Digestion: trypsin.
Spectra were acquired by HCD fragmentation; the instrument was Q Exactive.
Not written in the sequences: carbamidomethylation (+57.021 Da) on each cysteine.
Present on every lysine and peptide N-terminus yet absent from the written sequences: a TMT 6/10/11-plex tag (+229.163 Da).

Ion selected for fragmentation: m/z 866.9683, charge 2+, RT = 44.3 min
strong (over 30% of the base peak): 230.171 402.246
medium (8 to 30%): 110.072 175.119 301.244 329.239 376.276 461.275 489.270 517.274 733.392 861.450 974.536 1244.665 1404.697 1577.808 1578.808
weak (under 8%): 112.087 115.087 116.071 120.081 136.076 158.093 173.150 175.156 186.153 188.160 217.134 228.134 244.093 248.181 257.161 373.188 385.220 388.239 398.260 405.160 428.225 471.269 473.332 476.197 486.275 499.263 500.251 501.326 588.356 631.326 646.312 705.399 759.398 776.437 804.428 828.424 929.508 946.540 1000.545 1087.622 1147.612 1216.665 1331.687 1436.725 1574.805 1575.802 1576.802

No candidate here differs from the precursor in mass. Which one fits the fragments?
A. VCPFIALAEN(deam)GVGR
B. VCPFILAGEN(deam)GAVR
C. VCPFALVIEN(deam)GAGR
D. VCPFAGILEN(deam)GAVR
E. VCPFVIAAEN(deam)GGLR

Option: D; peptide: VCPFAGILEN(deam)GAVR.

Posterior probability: 99%
Peak identities:
| m/z | ion |
|---|---|
| 112.087 | imm. R-NH3 |
| 120.081 | imm. F |
| 158.093 | y1-NH3 |
| 175.119 | y1 |
| 228.134 | internal GAV |
| 230.171 | whole tag |
| 244.093 | internal N(deam)GA |
| 257.161 | y2-NH3 |
| 301.244 | a1 |
| 329.239 | b1 |
| 373.188 | internal PFAG |
| 385.220 | y4-NH3 |
| 402.246 | y4 |
| 405.160 | internal CPF |
| 461.275 | a2 |
| 476.197 | internal CPFA |
| 486.275 | internal PFAGI |
| 489.270 | b2 |
| 500.251 | y5-NH3 |
| 517.274 | y5 |
| 646.312 | y6 |
| 705.399 | a4 |
| 733.392 | b4 |
| 759.398 | y7 |
| 776.437 | a5 |
| 804.428 | b5 |
| 861.450 | b6 |
| 929.508 | y9 |
| 946.540 | a7 |
| 974.536 | b7 |
| 1000.545 | y10 |
| 1087.622 | b8 |
| 1147.612 | y11 |
| 1216.665 | b9 |
| 1244.665 | y12 |
| 1331.687 | b10 |
| 1404.697 | y13 |